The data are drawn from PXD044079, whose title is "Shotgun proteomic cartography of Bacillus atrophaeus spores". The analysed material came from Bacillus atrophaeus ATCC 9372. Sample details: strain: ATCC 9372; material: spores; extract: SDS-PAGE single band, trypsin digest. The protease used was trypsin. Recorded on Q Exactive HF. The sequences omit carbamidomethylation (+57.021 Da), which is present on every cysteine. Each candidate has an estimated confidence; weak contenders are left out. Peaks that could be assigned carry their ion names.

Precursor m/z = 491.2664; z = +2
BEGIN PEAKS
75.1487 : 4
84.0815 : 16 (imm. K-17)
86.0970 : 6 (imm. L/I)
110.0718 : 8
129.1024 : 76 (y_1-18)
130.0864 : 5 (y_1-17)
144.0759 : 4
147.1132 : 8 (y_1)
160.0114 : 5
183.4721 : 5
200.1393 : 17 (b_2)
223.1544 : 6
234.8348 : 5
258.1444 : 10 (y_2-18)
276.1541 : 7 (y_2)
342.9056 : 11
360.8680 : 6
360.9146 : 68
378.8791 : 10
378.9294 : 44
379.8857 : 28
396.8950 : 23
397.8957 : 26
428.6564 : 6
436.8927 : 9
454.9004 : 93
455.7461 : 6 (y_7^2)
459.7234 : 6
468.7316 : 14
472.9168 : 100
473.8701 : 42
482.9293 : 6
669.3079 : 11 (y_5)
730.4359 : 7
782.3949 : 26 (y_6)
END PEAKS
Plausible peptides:
1) AKLYTEEK (prob. 0.90)
Chemical formula: C44H72N10O15
Mass error: +0.4 ppm
Explained intensity: 26%
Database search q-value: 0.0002
Protein: ATP-dependent zinc metalloprotease FtsH (ftsH, A0ABN3ZFS3)
Taxon: Bacillus atrophaeus
Precursor neutral mass: 980.518 Da
Order not fixed by the main ion series: Y4-E6